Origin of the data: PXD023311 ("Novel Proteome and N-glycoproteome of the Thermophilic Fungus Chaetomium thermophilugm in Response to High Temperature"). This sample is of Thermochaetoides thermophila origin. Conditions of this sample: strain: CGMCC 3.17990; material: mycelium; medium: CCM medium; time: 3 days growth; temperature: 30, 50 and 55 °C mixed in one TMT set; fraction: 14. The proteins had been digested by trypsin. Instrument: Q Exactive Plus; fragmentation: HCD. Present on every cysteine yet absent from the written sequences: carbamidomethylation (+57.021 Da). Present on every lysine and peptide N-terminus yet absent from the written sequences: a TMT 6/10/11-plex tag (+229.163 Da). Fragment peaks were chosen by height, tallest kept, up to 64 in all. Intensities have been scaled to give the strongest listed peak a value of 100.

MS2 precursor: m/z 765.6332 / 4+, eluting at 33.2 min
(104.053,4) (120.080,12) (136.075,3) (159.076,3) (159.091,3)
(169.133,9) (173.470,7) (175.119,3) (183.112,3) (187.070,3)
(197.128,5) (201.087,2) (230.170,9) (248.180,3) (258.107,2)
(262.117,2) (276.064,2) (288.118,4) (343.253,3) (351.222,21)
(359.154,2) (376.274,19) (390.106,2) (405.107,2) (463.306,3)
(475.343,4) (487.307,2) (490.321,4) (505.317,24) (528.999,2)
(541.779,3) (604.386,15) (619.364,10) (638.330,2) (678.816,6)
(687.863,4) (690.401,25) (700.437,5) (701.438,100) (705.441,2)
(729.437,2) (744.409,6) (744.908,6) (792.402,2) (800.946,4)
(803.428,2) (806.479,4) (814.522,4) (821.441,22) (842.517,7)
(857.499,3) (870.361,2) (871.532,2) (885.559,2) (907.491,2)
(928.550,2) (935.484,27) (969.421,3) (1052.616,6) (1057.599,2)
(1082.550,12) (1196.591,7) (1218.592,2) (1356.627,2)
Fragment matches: 104.053 [imm(M)], 120.080 [imm(F)], 159.076 [internal TG], 169.133 [internal PV-CO], 187.070 [internal GE], 197.128 [internal PV], 201.087 [internal EA], 230.170 [intact tag], 258.107 [internal GEA], 262.117 [internal NF], 276.064 [internal CD], 288.118 [internal TGE], 343.253 [b1], 351.222 [y4++], 359.154 [internal TGEA], 376.274 [y1], 390.106 [internal NCD], 405.107 [internal CDE], 487.307 [y2-H2O], 490.321 [b2], 505.317 [y2], 604.386 [y3], 619.364 [b3], 690.401 [b4], 701.438 [y4], 803.428 [b5-H2O], 814.522 [y5], 821.441 [b5], 885.559 [y6], 907.491 [a6], 935.484 [b6], 1082.550 [b7], 1196.591 [b8], 1356.627 [b9]
Peptide call: LFEAMNFNCDESSLTGEAIPVEK (99%)
Mods: only the fixed ones
Error: +0.1 ppm
Bond coverage: 15 of 22
From protein: P-type Na(+) transporter (CTHT_0030720, G0S451)
Residues: 158-180
Protein's organism: Chaetomium thermophilum
Order not fixed by the main ion series: D10-E17